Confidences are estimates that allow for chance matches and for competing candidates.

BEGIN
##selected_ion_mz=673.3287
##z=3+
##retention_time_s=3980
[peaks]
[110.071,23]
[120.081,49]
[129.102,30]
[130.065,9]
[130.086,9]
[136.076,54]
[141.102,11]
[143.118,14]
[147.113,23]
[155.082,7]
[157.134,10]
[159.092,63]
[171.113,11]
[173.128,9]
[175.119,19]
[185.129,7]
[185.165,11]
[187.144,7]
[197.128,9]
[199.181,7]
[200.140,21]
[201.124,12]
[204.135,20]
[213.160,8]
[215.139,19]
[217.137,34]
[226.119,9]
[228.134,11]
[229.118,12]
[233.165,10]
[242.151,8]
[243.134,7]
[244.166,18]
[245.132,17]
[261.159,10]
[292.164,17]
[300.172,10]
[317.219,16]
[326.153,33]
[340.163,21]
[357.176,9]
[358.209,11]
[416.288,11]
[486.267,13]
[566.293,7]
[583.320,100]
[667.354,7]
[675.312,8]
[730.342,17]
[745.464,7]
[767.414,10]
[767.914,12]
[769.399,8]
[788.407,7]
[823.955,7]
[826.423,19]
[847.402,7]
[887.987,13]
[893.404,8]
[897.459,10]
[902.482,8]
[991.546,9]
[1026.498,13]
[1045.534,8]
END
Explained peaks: 583.320: y6 | 159.092: imm W | 136.076: imm Y | 217.137: a2 | 129.102: y1-H2O | 147.113: y1 | 340.163: int. PGAN | 215.139: int. IE-CO | 826.423: y8 | 244.166: y2 | 245.132: b2 | 730.342: b7 | 292.164: y6++ | 143.118: int. GI-CO | 1026.498: y10 | 486.267: y5 | 229.118: int. ID | 201.124: int. ID-CO | 171.113: int. GI | 358.209: y3 | 897.459: y9 | 130.086: y1-NH3 | 226.119: int. PGA | 357.176: int. AGID | 893.404: b8 | 769.399: y7 | 242.151: int. AGI | 155.082: int. PG | 566.293: y6-NH3 | 243.134: int. IE
Top candidate: MIEAGIDYVEAGWPGANPK - confident
Modified residues: none | Mass error: +1.4 ppm | Intensity explained: 59% | Bonds covered: 12 of 18 | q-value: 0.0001 | From protein: Citramalate synthase (GQ588_12945, A0A857DM06) | Organism: Dehalobacter restrictus | Neutral mass: 2016.964 Da

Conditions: The sample derives from Dehalobacter restrictus. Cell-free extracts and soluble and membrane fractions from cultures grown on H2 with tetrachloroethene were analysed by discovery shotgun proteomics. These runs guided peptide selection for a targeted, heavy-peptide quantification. Sonication lysis, ultracentrifugation into soluble and membrane fractions, RapiGest, reduction/alkylation, Trypsin/LysC digestion, C18 stage tip; nanoLC C18 150 min gradient on Orbitrap Exploris 480, DDA top10 HCD. Digest: trypsin. Fragmentation was carried out by HCD, with Orbitrap Exploris 480 as the instrument.